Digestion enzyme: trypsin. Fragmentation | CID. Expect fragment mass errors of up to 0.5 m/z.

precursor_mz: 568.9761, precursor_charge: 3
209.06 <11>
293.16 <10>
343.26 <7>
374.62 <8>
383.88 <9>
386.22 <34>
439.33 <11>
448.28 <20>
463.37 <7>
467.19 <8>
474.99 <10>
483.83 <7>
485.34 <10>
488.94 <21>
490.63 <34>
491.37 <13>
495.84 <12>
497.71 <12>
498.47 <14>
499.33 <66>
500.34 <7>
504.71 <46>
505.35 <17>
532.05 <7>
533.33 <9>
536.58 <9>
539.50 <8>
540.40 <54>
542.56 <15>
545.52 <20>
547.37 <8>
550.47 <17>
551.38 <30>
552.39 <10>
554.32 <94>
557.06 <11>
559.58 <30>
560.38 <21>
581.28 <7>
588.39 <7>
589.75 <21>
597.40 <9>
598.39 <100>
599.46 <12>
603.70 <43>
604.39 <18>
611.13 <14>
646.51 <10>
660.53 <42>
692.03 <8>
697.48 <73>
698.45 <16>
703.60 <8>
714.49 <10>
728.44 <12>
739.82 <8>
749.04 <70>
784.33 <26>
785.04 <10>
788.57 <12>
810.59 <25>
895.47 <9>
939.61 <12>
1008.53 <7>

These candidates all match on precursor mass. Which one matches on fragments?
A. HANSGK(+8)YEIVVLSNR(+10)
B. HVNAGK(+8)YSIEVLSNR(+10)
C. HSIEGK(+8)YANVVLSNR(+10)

HANSGK(+8)YEIVVLSNR(+10), listed as A.

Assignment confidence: high
Fragment annotation: y3 = 386.22; y4 = 499.33; y5 = 598.39; y6 = 697.48; y7 = 810.59; y8 = 939.61; y12(2+) = 692.03; y13(2+) = 749.04; y14(2+) = 784.33; b2 = 209.06; b5 = 467.19; b7(2+) = 383.88; b8 = 895.47; b8(2+) = 448.28; b9 = 1008.53; b9(2+) = 504.71; b10(2+) = 554.32; b11(2+) = 603.70; b12(2+) = 660.53; y5-17 = 581.28; b9-18(2+) = 495.84; b10-18(2+) = 545.52; b8-18(2+) or a5 = 439.33; y4 M+1 = 500.34; y5 M+1 = 599.46; y6 M+1 = 698.45